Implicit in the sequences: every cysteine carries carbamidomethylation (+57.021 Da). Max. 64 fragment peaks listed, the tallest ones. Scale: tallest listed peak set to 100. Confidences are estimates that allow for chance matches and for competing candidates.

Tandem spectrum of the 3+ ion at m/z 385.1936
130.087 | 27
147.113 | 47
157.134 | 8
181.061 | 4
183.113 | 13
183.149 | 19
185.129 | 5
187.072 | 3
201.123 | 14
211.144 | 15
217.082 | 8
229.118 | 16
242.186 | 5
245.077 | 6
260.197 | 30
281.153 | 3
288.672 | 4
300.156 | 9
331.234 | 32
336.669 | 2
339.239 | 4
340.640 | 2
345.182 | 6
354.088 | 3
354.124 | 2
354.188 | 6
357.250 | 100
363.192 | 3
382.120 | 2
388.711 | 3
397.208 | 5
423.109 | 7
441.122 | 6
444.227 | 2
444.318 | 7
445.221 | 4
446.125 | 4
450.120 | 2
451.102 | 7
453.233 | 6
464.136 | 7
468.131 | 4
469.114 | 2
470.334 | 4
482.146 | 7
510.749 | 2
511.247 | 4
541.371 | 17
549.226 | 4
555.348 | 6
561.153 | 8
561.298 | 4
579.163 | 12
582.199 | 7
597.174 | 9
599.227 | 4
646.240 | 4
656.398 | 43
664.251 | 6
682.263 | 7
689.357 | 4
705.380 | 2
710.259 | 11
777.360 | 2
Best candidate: LDEAEQLALK + an aluminium ion in place of three protons (+23.958 Da) (site open) (45%) / LDEAEQIALK + an aluminium ion in place of three protons (+23.958 Da) (site open) (45%)
Precursor neutral mass: 1152.559 Da
What each peak is, taking the likeliest candidate: [(130.087, "y1-NH3"), (147.113, "y1"), (201.123, "a2"), (229.118, "b2"), (242.186, "y2-H2O"), (260.197, "y2"), (331.234, "y3"), (354.088, "int(EAE[Cation:Al])"), (354.188, "y6-H2O++"), (363.192, "y6++"), (444.318, "y4"), (469.114, "int(DEAE[Cation:Al])"), (482.146, "int(EAE[Cation:Al]Q)"), (555.348, "y5-NH3"), (582.199, "b5"), (682.263, "a6"), (710.259, "b6")]

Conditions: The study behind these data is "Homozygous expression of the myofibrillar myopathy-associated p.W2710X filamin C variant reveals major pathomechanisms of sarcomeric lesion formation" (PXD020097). The material is from Mus musculus. The sample: material: soleus muscle fiber sarcoplasm, laser-microdissected; extract: tryptic digest. Digested with trypsin. Analysis was carried out on Q Exactive.